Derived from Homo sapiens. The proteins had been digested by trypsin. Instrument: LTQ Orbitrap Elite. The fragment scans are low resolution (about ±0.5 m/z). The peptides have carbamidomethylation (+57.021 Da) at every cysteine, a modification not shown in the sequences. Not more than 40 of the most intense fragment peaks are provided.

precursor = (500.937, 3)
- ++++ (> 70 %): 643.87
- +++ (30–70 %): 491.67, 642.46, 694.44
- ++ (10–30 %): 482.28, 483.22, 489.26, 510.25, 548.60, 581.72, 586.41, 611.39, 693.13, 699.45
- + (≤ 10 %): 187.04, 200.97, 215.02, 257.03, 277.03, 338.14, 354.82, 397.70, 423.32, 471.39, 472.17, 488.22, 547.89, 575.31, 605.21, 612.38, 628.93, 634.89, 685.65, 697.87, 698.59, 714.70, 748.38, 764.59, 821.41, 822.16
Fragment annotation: y4 = 423.32; y11++ = 586.41; y12++ +D = 643.87; y13++ +T = 694.44; b2 +IT = 215.02; b7++ = 354.82; b8 +L = 821.41; b11++ +QEA = 575.31; y12-H2O++ = 634.89; b5-H2O = 482.28; a2 = 187.04
Putative peptide: ITDGLHALQEASNK[+4.0251] [secure]
Modified residues: a SILAC label on K14 | Calculated monoisotopic mass: 1499.7882 Da | Intensity explained: 40% | Organism: Homo sapiens | Observed mass: 1499.789 Da